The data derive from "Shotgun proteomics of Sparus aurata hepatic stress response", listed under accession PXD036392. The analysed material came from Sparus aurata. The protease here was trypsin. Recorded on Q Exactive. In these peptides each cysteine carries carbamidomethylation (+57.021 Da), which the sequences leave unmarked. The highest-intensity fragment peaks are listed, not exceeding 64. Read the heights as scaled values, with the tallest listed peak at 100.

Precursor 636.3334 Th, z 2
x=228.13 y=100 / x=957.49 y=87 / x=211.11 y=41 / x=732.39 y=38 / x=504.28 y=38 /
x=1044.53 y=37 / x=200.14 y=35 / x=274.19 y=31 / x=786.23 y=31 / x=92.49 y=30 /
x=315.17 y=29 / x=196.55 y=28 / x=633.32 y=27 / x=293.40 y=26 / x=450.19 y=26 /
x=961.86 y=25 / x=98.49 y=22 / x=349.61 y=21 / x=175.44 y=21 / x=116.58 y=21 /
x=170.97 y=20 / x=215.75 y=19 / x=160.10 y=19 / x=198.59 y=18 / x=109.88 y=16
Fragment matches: y2 at 274.19; y4 at 504.28; y5 at 633.32; y6 at 732.39; y9 at 957.49; y10 at 1044.53; b2 at 228.13; b3 at 315.17; b2-NH3 at 211.11; a2 at 200.14
Leading candidate: NLSPGAVETEVR (99%)
Chemical formula: C53H90N16O20
Theoretical neutral mass: 1270.6517 Da
Mass error: +0.4 ppm
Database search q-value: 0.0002
Taxon: Sparus aurata
Observed mass: 1270.652 Da
Order taken from the database: N1-L2, P4-A6, T9-E10, V11-R12